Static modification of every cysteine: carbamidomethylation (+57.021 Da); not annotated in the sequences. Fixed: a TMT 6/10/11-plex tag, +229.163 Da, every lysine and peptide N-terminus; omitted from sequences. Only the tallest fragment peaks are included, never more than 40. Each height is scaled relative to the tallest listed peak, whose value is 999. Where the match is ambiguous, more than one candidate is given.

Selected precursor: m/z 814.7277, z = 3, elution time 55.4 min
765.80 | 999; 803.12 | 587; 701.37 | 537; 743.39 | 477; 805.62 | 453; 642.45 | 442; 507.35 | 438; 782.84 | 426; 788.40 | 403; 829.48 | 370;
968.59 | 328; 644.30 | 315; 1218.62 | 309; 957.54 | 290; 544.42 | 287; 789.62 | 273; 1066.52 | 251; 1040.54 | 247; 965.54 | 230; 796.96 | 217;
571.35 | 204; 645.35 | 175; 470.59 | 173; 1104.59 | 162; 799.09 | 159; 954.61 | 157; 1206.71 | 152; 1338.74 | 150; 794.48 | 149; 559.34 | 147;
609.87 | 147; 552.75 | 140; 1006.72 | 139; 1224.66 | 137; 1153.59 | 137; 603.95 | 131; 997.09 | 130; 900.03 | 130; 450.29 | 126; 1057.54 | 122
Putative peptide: VIEAYCTSANFQQGHGSSTR (confidence 0.99)
Monoisotopic mass: 2441.1597 Da; Share of listed intensity explained: 59%; Cleavages seen: 16 of 19; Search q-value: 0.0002; Source protein: Rho guanine nucleotide exchange factor 6 (ARHGEF6, Q15052); Measured neutral mass: 2441.161 Da; Residues the ladder does not order: I2-E3, S18-R20
What each peak is:
y7: 701.37
b11 2+: 743.39
b5: 805.62
b4: 642.45
y5: 507.35
y8: 829.48
b15 2+: 968.59
y6: 644.30
y11: 1218.62
y9: 957.54
b7: 1066.52
b17 2+: 1040.54
b6: 965.54
b3: 571.35
y10: 1104.59
b9-H2O: 1206.71
b10: 1338.74
y11 2+: 609.87
y10 2+: 552.75
b9: 1224.66
b8: 1153.59
b16 2+: 997.09
b14 2+: 900.03
y4: 450.29
y19 2+: 1057.54

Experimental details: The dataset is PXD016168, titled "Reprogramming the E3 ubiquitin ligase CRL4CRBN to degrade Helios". The sample analysed here came from Homo sapiens. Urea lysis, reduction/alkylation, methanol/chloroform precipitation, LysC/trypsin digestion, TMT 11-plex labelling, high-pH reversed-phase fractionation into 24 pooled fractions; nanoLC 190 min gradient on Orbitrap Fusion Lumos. Recorded for this sample: run type: fraction series; strain: Jurkat; material: cells; health: T-cell acute lymphoblastic leukemia cell line; time: 4 hours; tmt channels: vehicle (DMSO) x3, ALV1 1 µM, ALV2 1 µM; fraction: 15. Digestion: trypsin. The instrument in this experiment was Orbitrap Fusion Lumos; ions were fragmented by CID. MS2 resolution: low (0.5 m/z tolerance).